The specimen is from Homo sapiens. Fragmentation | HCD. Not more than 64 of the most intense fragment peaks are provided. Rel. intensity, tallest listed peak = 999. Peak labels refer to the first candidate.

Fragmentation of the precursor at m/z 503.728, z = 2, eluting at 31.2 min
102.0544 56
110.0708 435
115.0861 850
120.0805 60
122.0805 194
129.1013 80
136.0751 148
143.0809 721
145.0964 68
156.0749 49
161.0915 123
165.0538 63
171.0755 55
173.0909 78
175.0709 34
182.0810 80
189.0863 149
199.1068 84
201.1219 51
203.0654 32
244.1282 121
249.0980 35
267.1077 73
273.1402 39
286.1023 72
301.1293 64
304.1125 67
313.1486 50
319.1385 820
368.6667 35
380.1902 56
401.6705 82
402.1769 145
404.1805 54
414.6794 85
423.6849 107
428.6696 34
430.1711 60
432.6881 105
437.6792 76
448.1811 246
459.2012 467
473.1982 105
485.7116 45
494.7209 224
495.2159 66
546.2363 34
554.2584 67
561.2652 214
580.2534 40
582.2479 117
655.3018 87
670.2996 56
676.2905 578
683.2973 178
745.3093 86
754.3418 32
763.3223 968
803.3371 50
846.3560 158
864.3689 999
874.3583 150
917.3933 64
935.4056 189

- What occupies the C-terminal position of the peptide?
  Tyrosine, i.e. Y.

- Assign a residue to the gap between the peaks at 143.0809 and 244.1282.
  A gap of 101.0473 fits threonine (T), residue mass 101.0477.

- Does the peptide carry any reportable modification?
  No.

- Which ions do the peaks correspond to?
  immonium E (102.0544), immonium H (110.0708), a2+ (115.0861), immonium Y (136.0751), b2+ (143.0809), int. AT-CO (145.0964), int. TS-CO (161.0915), int. TS-H2O (171.0755), int. AT (173.0909), int. SD-CO (175.0709), y1+ (182.0810), int. TS (189.0863), int. SD (203.0654), b3+ (244.1282), int. EH-H2O (249.0980), int. EH (267.1077), int. TSD-H2O (286.1023), y2-H2O+ (301.1293), int. TSD (304.1125), b4-H2O+ (313.1486), y2+ (319.1385), int. LEH (380.1902), b8-H2O++ (404.1805), y7-H2O++ (423.6849), y3-H2O+ (430.1711), y7++ (432.6881), y3+ (448.1811), y8-H2O++ (459.2012), parent-H2O++ (494.7209), parent-NH3++ (495.2159), y4+ (561.2652), b7-H2O+ (670.2996), y5+ (676.2905), y6-H2O+ (745.3093), y6+ (763.3223), y7-H2O+ (846.3560), y7+ (864.3689), y8-H2O+ (917.3933), y8+ (935.4056)

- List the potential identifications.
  {"AATSDLEHY": "high, 99%"}

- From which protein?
  Nucleobindin-2 (NUCB2, P80303), residues 161 to 169.

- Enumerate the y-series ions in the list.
  y1, y2, y3, y4, y5, y6, y7 and y8.

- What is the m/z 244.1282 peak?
  The signal at m/z 244.1282 is annotated b3+: the first 3 residues (AAT), charge 1+.